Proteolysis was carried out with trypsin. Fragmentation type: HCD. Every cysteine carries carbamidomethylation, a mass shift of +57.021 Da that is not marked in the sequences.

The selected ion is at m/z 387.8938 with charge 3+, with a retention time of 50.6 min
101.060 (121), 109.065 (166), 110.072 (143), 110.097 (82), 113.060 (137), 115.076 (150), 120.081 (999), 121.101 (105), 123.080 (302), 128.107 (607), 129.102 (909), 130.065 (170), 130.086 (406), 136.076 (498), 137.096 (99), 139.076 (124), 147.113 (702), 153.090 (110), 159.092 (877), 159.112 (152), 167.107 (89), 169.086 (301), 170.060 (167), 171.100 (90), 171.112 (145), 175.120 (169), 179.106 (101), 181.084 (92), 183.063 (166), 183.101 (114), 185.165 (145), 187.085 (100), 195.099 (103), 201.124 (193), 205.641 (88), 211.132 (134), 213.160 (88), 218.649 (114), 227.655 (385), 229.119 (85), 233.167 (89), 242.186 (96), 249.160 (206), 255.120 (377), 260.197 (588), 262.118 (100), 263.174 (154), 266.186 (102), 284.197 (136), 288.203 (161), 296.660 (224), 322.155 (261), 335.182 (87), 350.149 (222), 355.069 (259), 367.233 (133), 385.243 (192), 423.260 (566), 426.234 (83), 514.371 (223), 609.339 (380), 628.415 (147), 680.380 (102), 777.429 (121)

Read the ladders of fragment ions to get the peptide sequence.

The precursor is at m/z 387.8938, its charge is 3+, and its neutral mass is 1160.660 Da.

Stepping through the y ions from the C-terminus, beginning from water plus a proton (19.018):
y1 147.113: +128.095 = K
y2 260.197: +113.084 = L/I
y3 423.260: +163.063 = Y
y4 609.339: +186.079 = W
y5 680.380: +71.041 = A
y6 777.429: +97.049 = P
The gap from the last y ion to the whole peptide (MH+) is 384.24, which corresponds to a stretch of undetermined residues

b-ion series, N-terminus onward, starting at 1.007 (a proton):
b(n) 284.197: +283.190 = a stretch of undetermined residues
b(n) 385.243: +101.046 = T

So far the sequence reads <283.190>TPAWYLK, with masses in place of the unread parts. I and L are not distinguished.

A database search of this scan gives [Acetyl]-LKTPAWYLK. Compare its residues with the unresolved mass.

283.190 Da is [Acetyl]-LK, whose residues add up to 283.190.
Whole peptide: calculated 1160.659 Da, measured 1160.660.

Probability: 0.99
What each peak is: 129.102 [y1-18]; 159.092 [imm W]; 147.113 [y1]; 128.107 [a1]; 260.197 [y2]; 423.260 [y3]; 136.076 [imm Y]; 130.086 [y1-17]; 609.339 [y4]; 296.660 [y4-17^2]; 385.243 [b3]; 284.197 [b2]; 367.233 [b3-18]; 777.429 [y6]; 266.186 [b2-18]; 680.380 [y5]; 242.186 [y2-18]